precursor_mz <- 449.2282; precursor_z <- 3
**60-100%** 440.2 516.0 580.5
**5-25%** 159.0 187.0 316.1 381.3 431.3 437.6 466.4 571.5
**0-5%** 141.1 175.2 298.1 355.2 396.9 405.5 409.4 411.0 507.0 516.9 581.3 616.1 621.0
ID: DAEVNAEADKKR (0.99)
Mass error: -0.4 ppm; Protein: Chaperone protein DnaK (dnaK, A6QHC3); Protein's organism: Staphylococcus aureus; Neutral mass: 1344.663 Da
Peak identities: 159.0 (a(2)+), 175.2 (y(1)+), 187.0 (b(2)+), 298.1 (b(3)-H2O+), 316.1 (b(3)+), 409.4 (y(7)++), 411.0 (y(11)+++), 431.3 (y(3)+), 466.4 (y(8)++), 516.0 (y(9)++), 571.5 (y(10)-H2O++), 580.5 (y(10)++)

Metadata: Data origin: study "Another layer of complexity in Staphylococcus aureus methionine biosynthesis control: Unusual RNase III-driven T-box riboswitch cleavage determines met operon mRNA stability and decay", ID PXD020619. Taxon: Staphylococcus aureus subsp. aureus str. Newman. Recorded for this sample: strain: Newman; material: cells; medium: chemically defined medium without methionine; treatment: methionine addition after methionine deprivation; dose: 10 mM methionine. Enzyme: trypsin. Low-resolution MS/MS; allow 0.5 m/z on fragment masses.